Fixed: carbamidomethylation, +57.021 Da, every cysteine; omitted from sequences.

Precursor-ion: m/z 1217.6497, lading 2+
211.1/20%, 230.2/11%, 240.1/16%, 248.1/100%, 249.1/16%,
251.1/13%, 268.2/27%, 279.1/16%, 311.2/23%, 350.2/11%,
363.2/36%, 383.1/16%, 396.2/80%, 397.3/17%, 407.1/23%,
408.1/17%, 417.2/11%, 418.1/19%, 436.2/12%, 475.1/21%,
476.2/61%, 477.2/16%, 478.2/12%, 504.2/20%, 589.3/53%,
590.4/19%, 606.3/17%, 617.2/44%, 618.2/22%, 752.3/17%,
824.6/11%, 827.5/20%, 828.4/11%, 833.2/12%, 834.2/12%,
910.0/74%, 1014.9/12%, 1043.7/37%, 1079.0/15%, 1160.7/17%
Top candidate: DYAGPIPIGKPISNSTAYILDTK
Confidence: 99%
Molecular formula: C111H176N26O35 | Error: +2.3 ppm | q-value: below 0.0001 | From protein: Plipastatin synthase subunit E (ppsE, O31827) | Taxon: Bacillus subtilis | Precursor neutral mass: 2433.285 Da | Order not fixed by the main ion series: D1-Y2, P7-I8, G9-A17, T22-K23
Peak identities:
211.1/20% ?, 230.2/11% ?, 240.1/16% ?, 248.1/100% y2+, 249.1/16% ?,
251.1/13% a2+, 268.2/27% ?, 279.1/16% b2+, 311.2/23% ?, 350.2/11% b3+,
363.2/36% y3+, 383.1/16% ?, 396.2/80% ?, 397.3/17% ?, 407.1/23% b4+,
408.1/17% ?, 417.2/11% ?, 418.1/19% ?, 436.2/12% ?, 475.1/21% ?,
476.2/61% y4+, 477.2/16% y4+ iso1, 478.2/12% ?, 504.2/20% b5+, 589.3/53% y5+,
590.4/19% y5+ iso1, 606.3/17% ?, 617.2/44% b6+, 618.2/22% b6+ iso1, 752.3/17% y6+,
824.6/11% ?, 827.5/20% b8+, 828.4/11% b8+ iso1, 833.2/12% ?, 834.2/12% ?,
910.0/74% ?, 1014.9/12% ?, 1043.7/37% ?, 1079.0/15% ?, 1160.7/17% ?

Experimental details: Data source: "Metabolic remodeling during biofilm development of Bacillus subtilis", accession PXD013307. Organism: Bacillus subtilis subsp. subtilis NCIB 3610 = ATCC 6051 = DSM 10. Sample details: strain: NCIB 3610; material: pellicle biofilm cells; time: 28 h. The proteins had been digested by trypsin. Fragmentation by HCD. Fragments were measured at unit resolution, so match them within 0.5 m/z.